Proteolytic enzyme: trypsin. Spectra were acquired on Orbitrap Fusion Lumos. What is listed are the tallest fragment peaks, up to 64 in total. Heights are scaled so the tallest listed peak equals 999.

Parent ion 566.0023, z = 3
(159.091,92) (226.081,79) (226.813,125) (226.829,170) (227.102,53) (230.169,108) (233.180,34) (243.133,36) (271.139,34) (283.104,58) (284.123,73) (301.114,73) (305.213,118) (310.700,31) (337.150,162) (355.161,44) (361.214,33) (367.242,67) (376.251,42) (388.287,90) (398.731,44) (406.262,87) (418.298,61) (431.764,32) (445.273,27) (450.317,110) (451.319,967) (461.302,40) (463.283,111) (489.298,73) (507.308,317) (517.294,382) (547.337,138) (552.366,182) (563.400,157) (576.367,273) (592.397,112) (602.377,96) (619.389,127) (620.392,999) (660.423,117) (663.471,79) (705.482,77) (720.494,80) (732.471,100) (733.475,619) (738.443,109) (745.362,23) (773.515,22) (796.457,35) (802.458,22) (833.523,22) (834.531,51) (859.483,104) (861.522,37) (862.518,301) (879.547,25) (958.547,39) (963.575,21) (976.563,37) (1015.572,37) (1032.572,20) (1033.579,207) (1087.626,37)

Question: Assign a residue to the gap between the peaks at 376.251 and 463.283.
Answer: The residue matching the gap of 87.032 is serine (S), residue mass 87.032.

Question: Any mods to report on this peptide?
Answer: Affirmative: a TMTpro tag on the N-terminus and a TMTpro tag on K10.

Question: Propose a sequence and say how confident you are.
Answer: [TMTpro]-ASIPEGVWTK[TMTpro]
How sure: 99%

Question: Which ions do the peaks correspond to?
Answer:
159.091: imm. W
284.123: PEG internal
305.213: tag ion
361.214: y3-NH3^2
376.251: b1
445.273: b2-H2O
451.319: y1
463.283: b2
552.366: y2
576.367: b3
738.443: y3
802.458: b5
859.483: b6
958.547: b7